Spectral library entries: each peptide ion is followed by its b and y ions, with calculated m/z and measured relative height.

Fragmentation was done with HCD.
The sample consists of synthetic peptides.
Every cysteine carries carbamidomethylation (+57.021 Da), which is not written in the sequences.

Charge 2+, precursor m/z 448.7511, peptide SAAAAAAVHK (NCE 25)
147.113	27	y1
159.076	73	b2
230.114	64	b3
284.172	18	y2
298.679	6	y6^2
301.151	29	b4
334.198	13	y7^2
369.716	100	y8^2
372.188	12	b5
383.240	7	y3
405.235	19	y9^2
443.225	4	b6
454.277	18	y4
514.262	4	b7
525.314	45	y5
596.352	88	y6
613.330	2	b8
667.389	76	y7
738.426	83	y8
809.463	1	y9

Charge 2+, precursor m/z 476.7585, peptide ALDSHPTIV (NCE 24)
118.086	38	y1
185.128	36	b2
231.170	8	y2
300.155	4	b3
332.218	1	y3
361.677	7	b7^2
387.187	1	b4
418.219	5	b8^2
429.271	12	y4
441.240	5	y8^2
524.246	9	b5
566.330	2	y5
621.299	1	b6
653.362	9	y6
722.347	34	b7
768.389	100	y7
835.431	55	b8
881.473	7	y8

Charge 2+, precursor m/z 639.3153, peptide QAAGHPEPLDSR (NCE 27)
175.119	2	y1
200.103	3	b2
262.151	73	y2
271.140	4	b3
328.162	1	b4
465.220	25	b5
475.738	11	y8^2
504.249	4	y9^2
539.767	14	y10^2
552.259	2	b11^2
575.286	5	y11^2
587.315	16	y5
691.316	3	b7
716.357	3	y6
813.410	100	y7
950.469	4	y8
1007.490	7	y9
1016.480	19	b10
1078.528	5	y10

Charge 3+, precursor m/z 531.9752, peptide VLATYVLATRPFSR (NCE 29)
175.119	2	y1
213.160	14	b2
284.197	2	b3
382.214	1	y6^2
385.245	1	b4
417.733	1	y7^2
474.275	3	y8^2
506.272	1	y4
523.809	6	y9^2
548.308	1	b5
605.341	12	y10^2
655.864	23	y11^2
691.383	100	y12^2
747.925	15	y13^2
834.458	1	y7

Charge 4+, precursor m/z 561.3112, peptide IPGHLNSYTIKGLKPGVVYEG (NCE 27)
205.082	16	y2
211.144	28	b2
368.145	11	y3
405.224	11	b4
492.251	11	b9^2
592.677	14	b17^3
612.840	13	b11^2
625.700	76	b18^3
632.352	22	b6
641.351	29	b12^2
678.034	12	y19^3
680.054	100	b19^3
697.893	42	b13^2
710.385	90	y20^3
723.069	78	b20^3
761.941	24	b14^2
762.427	32	y14^2
888.512	22	b17^2
983.495	19	b9
1096.579	20	b10

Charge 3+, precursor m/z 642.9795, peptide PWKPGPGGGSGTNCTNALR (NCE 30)
175.119	62	y1
284.139	88	b2
288.203	8	y2
359.240	21	y3
360.695	9	b7^2
367.684	15	y6^2
412.234	28	b3
424.706	17	y7^2
461.233	12	b10^2
473.283	40	y4
489.743	11	b11^2
540.267	13	b12^2
574.331	77	y5
677.304	11	b14^2
681.315	23	y14^2
709.826	13	y15^2
727.828	9	b15^2
734.361	73	y6
758.352	100	y16^2
822.400	95	y17^2
848.404	55	y7
915.439	29	y18^2
949.452	14	y8
1006.473	25	y9

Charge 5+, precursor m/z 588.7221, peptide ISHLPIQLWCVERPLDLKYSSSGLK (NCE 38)
147.113	57	y1
201.123	23	b2
260.197	12	y2
274.663	13	b5^2
338.182	100	b3
404.250	10	y4
435.240	33	y8^2
451.266	66	b4
491.282	17	y5
491.782	15	y9^2
548.319	35	b5
578.314	41	y6
661.403	23	b6
732.414	12	y13^2
741.378	84	y7
789.462	20	b7
796.936	18	y14^2
846.470	30	y15^2
869.473	18	y8
926.485	54	y16^2
982.557	15	y9
1019.525	15	y17^2
1307.721	9	y12